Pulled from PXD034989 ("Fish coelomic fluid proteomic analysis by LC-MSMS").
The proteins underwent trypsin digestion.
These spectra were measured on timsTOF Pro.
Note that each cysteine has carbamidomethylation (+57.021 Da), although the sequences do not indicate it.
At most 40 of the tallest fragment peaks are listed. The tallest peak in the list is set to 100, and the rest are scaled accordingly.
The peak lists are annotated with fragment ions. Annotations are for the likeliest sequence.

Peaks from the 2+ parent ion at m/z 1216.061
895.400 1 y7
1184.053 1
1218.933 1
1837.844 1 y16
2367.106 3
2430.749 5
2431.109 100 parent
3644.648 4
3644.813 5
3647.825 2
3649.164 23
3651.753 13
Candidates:
1. TDYTLNDILEGMGITDM[+15.9949]FTHK | 0.55
2. none of these | 0.45
Precursor neutral mass: 2430.107 Da